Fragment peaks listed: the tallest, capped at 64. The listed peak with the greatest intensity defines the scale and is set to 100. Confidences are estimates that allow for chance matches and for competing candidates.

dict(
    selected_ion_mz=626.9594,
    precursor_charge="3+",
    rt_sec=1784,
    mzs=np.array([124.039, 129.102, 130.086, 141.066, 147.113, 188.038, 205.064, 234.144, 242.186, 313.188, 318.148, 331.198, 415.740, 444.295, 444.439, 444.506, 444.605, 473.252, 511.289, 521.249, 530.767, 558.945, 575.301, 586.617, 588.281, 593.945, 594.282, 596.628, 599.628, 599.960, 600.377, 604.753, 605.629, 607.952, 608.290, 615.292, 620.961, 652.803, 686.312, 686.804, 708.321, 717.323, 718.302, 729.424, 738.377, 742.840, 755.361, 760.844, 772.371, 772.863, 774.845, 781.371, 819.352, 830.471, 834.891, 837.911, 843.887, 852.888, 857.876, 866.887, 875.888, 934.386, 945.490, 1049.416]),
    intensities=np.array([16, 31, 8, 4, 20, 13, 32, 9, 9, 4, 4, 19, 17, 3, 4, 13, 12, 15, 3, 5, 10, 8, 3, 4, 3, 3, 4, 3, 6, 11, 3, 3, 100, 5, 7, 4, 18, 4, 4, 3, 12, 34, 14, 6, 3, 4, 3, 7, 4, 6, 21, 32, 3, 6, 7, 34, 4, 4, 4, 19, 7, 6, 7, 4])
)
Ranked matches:
#1 GM[+15.9949]LKEEDDDTERLPSK: 0.90
Modified residues: oxidation on M2; Chemical formula: C76H127N21O32S; Theoretical neutral mass: 1877.8677 Da; Precursor mass error: -6.0 ppm; Bonds covered: 15 of 15; Protein: Protein canopy homolog 4 (CNPY4, Q8N129); Organism: Homo sapiens; Precursor neutral mass: 1877.856 Da
What each peak is: 147.11 = y1 +K | 234.14 = y2 +S | 331.20 = y3 +P | 600.38 = y5 +RL | 729.42 = y6 +E | 830.47 = y7 +T | 415.74 = y7++ | 945.49 = y8 +D | 473.25 = y8++ | 530.77 = y9++ +D | 588.28 = y10++ +D | 652.80 = y11++ +E | 717.32 = y12++ +E | 781.37 = y13++ +K | 521.25 = y13+++ | 837.91 = y14++ +L | 558.95 = y14+++ | 607.95 = y15+++ +M[+15.9949] | 205.06 = b2 +GM[+15.9949] | 318.15 = b3 +L | 819.35 = b7 | 934.39 = b8 +D | 1049.42 = b9 +D | 718.30 = b12++ +TER | 774.85 = b13++ +L | 866.89 = b15++ +PS | 129.10 = y1-H2O | 130.09 = y1-NH3 | 313.19 = y3-H2O | 708.32 = y12-H2O++ | 772.37 = y13-H2O++ | 772.86 = y13-NH3++ | 141.07 = b2-CH4SO | 511.29 = b5-CH4SO | 686.31 = b6-H2O | 755.36 = b7-CH4SO | 857.88 = b15-H2O++ | 605.63 = parent-CH4SO+++ | 620.96 = parent-H2O+++ | 242.19 = int(LK) | 608.29 = y15+++ iso1

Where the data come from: Organism of origin: Homo sapiens. Precursors were fragmented using HCD.